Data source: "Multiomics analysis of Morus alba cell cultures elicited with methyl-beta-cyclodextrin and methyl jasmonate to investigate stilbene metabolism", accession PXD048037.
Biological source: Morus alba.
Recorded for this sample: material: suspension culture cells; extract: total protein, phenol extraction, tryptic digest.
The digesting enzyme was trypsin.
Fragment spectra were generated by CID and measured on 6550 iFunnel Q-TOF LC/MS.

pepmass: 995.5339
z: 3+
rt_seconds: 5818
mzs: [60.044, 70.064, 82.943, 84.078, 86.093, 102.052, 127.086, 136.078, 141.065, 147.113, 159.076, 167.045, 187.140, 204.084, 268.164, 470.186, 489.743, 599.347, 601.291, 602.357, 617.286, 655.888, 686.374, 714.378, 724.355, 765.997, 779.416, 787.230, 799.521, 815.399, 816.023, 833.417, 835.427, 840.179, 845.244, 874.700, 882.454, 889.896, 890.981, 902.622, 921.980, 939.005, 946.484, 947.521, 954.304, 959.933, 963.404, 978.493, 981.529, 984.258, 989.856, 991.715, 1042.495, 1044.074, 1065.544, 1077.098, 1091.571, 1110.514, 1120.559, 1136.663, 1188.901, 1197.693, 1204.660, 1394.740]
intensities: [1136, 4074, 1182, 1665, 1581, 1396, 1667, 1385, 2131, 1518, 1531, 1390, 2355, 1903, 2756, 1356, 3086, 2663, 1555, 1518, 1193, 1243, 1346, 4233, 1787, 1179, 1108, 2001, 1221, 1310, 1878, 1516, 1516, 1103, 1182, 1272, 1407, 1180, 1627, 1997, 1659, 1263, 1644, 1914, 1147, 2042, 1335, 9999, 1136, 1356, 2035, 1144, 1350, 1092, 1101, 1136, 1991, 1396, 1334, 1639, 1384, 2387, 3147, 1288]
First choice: DKSGNVLPVALK(carb)EGETVLLPEYGGTQVK
Confidence: 35%
Not ruled out: -
Neutral mass: 2983.580 Da
Labelled peaks:
| m/z | ion |
|---|---|
| 147.11 | y1 |
| 978.49 | y9 |
| 489.74 | y9++ |
| 1091.57 | y10 |
| 1204.66 | y11 |
| 601.29 | b6 |
| 714.38 | b7 |
| 981.53 | b10 |
| 1394.74 | b13 |
| 890.98 | b17++ |
| 947.52 | b18++ |
| 882.45 | b17-NH3++ |
| 939.01 | b18-NH3++ |
| 1044.07 | b20-NH3++ |
| 989.86 | p-NH3+++ |
| 268.16 | internal PVA |
| 60.04 | imm S |
| 70.06 | imm P |
| 86.09 | imm L/I |
| 136.08 | imm Y |